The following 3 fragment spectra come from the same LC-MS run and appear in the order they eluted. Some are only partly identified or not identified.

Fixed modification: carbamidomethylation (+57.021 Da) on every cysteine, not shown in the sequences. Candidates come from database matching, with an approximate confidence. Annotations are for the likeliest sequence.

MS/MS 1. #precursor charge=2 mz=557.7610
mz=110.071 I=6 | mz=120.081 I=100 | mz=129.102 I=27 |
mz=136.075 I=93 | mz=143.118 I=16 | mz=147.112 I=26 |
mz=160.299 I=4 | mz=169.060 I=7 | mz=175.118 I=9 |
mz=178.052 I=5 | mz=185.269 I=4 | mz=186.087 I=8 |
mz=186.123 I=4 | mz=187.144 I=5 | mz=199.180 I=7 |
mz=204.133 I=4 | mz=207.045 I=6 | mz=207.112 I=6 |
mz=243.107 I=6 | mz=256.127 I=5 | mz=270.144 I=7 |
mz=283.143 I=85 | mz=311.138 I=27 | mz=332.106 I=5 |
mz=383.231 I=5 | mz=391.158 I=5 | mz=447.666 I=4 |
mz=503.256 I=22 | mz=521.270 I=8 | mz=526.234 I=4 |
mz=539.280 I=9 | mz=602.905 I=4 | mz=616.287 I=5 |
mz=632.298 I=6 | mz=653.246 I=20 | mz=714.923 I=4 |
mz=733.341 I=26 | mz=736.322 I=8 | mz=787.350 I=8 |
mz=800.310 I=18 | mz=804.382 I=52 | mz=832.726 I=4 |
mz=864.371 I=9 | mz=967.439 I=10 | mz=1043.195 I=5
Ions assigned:
* 147.112 = y1 +K
* 503.256 = y4 +NNQ
* 632.298 = y5 +E
* 733.341 = y6 +T
* 804.382 = y7 +A
* 967.439 = y8 +Y
* 311.138 = b2 +FY
* 129.102 = y1-H2O
* 787.350 = y7-NH3
* 283.143 = a2
* 243.107 = NQ internal
* 120.081 = imm F
* 136.075 = imm Y
Best candidate: FYATENNQK
How sure: strong, 95%
PTMs: none | Elemental formula: C49H71N13O17 | Explained intensity: 69%

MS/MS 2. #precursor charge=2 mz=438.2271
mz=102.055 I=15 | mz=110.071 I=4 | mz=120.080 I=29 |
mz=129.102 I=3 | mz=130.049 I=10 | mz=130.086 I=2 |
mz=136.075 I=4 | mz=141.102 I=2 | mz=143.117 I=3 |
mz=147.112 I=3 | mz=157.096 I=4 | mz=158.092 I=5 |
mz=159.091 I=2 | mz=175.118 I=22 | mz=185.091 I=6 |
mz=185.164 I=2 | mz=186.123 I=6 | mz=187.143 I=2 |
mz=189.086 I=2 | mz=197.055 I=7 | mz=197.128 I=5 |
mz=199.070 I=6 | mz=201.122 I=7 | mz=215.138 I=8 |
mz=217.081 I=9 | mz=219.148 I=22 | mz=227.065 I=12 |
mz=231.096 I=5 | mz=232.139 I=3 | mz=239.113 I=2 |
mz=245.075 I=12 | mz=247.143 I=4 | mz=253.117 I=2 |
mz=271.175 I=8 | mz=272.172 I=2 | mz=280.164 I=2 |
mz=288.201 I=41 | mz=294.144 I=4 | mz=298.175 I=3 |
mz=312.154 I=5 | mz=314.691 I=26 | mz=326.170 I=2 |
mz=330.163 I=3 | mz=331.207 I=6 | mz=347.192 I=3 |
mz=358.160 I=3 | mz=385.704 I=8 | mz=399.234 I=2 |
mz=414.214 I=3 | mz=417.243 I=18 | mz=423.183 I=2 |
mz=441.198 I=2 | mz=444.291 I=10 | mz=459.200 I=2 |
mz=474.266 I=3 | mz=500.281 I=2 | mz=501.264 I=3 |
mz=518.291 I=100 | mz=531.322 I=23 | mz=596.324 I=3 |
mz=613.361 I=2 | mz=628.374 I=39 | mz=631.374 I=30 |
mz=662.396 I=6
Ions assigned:
* 175.118 = y1 +R
* 417.243 = y3 +IE
* 518.291 = y4 +T
* 631.374 = y5 +I
* 245.075 = b2 +DE
* 358.160 = b3 +I
* 158.092 = y1-NH3
* 399.234 = y3-H2O
* 500.281 = y4-H2O
* 501.264 = y4-NH3
* 613.361 = y5-H2O
* 227.065 = b2-H2O
* 441.198 = b4-H2O
* 217.081 = a2
* 330.163 = a3
* 102.055 = imm E
Best candidate: DEITIER
How sure: weak, 45%

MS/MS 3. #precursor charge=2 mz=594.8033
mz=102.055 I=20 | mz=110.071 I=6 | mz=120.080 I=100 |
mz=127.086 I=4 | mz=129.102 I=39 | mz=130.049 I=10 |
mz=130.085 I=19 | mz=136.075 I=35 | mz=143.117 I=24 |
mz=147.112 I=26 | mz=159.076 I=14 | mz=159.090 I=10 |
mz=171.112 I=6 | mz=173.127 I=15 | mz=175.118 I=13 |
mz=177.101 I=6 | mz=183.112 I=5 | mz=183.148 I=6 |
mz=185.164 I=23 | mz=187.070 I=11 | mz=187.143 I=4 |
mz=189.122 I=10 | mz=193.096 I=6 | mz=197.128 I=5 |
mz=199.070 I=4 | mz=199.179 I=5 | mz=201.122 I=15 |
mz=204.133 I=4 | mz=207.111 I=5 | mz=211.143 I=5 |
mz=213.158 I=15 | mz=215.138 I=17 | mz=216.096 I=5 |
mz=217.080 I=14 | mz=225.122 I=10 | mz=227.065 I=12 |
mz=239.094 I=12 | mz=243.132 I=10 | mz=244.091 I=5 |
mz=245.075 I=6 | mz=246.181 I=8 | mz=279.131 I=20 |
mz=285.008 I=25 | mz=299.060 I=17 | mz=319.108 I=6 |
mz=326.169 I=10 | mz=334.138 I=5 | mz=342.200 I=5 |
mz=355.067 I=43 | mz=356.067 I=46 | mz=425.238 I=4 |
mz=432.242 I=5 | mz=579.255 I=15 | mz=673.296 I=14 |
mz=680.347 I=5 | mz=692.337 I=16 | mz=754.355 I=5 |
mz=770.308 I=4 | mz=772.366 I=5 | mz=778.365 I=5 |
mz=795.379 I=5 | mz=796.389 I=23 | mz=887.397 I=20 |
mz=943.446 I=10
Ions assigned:
* 189.122 = y2 +VA
* 213.158 = b2 +LV
* 342.200 = b3 +E
* 673.296 = b6 +DDT
* 772.366 = b7 +V
* 887.397 = b8 +D
* 171.112 = y2-H2O
* 754.355 = b7-H2O
* 185.164 = a2
* 102.055 = imm E
Best candidate: LVEDDTVDLVA
How sure: strong, 85%
PTMs: none | Elemental formula: C51H85N11O21 | Explained intensity: 14%

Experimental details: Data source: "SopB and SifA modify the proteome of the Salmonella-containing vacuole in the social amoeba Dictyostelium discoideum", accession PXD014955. The study covers Dictyostelium discoideum and Salmonella enterica subsp. enterica serovar Typhimurium str. 14028S. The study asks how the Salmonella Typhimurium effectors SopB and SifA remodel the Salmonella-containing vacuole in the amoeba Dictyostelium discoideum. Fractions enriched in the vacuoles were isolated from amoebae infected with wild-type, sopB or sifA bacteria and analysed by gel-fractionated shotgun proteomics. Vacuole-enriched fractions run on NuPAGE 4-12% gel, each lane cut into 10 slices, reduced, alkylated, in-gel trypsin digestion, C18 desalting; nano-LC (EASY-nLC 1000, 15 cm C18, 30 min gradient) on Q Exactive Plus, DDA top-10 HCD. Recorded for this sample: fraction: gel slice 6. Proteins were cut into peptides with trypsin. Frag. method: HCD.